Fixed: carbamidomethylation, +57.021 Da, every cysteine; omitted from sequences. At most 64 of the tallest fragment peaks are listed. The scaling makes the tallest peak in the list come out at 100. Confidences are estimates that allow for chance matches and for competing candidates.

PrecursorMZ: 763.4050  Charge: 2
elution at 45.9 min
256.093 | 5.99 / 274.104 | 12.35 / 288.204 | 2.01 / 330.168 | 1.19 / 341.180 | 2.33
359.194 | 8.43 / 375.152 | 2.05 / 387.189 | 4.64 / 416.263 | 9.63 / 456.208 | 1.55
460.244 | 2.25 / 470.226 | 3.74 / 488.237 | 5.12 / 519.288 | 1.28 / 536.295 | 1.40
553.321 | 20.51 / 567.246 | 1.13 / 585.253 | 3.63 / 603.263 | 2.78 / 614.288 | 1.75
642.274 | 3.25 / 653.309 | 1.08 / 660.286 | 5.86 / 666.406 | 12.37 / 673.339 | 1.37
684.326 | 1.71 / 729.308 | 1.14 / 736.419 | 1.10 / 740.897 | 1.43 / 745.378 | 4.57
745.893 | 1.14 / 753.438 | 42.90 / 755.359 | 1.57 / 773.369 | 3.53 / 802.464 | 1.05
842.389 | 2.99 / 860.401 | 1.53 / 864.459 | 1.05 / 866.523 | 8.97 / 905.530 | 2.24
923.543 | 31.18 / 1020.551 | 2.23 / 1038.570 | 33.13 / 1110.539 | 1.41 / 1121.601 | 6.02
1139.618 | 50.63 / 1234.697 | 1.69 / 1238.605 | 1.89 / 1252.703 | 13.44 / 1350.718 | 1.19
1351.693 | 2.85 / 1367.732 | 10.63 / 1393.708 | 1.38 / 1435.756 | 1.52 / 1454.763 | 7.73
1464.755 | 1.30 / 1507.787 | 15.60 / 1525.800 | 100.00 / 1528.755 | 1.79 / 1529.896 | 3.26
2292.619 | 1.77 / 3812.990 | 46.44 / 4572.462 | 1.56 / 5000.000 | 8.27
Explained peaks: prec (1525.800), y10 (1139.618), y6 (753.438), y9 (1038.570), y8 (923.543), y4 (553.321), y11 (1252.703), y5 (666.406), b3 (274.104), y12 (1367.732), y3 (416.263), y7 (866.523), a4 (359.194), y13 (1454.763), y10-H2O (1121.601), b3-H2O (256.093), b7 (660.286), b5 (488.237), b4 (387.189), a8 (745.378), b5-H2O (470.226), b6-H2O (585.253), b8 (773.369), b7-H2O (642.274), b9-H2O (842.389), b13 (1351.693), b6 (603.263), a5 (460.244), y8-H2O (905.530), y2 (288.204), b12 (1238.605), y11-H2O (1234.697), b8-H2O (755.359), b9 (860.401), b11 (1110.539), y4-NH3 (536.295), DIT internal (330.168), y6-NH3 (736.419)
Top hit: ASDITDGLSLHQIR
Certainty: 99%
Chemical formula: C64H108N20O23
Intensity explained: 80%
Bonds covered: 13 of 13
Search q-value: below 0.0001
Measured neutral mass: 1524.795 Da

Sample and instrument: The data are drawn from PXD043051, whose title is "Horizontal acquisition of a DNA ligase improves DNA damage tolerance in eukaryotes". This one is from Adineta vaga. Peptides were generated by digestion with trypsin. Mass spectrometer: timsTOF Pro.